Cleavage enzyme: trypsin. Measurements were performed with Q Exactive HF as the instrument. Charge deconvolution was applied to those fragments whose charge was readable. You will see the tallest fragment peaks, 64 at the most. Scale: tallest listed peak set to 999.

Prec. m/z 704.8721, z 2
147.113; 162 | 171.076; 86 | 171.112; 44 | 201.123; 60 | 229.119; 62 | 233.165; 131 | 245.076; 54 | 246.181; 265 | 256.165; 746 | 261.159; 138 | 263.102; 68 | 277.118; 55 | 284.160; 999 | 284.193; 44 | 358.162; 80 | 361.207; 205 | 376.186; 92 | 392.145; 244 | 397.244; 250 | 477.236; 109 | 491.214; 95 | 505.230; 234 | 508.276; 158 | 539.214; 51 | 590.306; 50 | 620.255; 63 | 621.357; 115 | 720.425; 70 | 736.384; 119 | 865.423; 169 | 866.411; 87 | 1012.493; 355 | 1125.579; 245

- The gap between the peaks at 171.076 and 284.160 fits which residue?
  gap=113.084; residue=leucine or isoleucine (L/I); residue mass=113.084

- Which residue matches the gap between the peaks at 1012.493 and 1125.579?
  The residue mass of leucine or isoleucine (L/I) is 113.084, which matches the gap of 113.086.

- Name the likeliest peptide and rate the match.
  {"[Acetyl]-AGILFEDIFDVK": 0.99}

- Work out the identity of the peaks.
  147.11 [y1], 171.08 [b2], 171.11 [internal-GI], 201.12 [internal-DI-CO], 229.12 [internal-DI], 233.17 [internal-LF-CO], 245.08 [internal-ED], 246.18 [y2], 256.17 [a3], 261.16 [internal-LF], 263.10 [internal-FD], 277.12 [internal-FE], 284.16 [b3], 358.16 [internal-EDI], 361.21 [y3], 376.19 [internal-DIF], 392.15 [internal-FED], 397.24 [b4], 491.21 [internal-DIFD], 505.23 [internal-LFED], 508.28 [y4], 621.36 [y5], 736.38 [y6], 865.42 [y7], 1012.49 [y8], 1125.58 [y9]

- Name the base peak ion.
  Assignment for m/z 284.160: b3, i.e. the first 3 residues (AGI), charge 1+.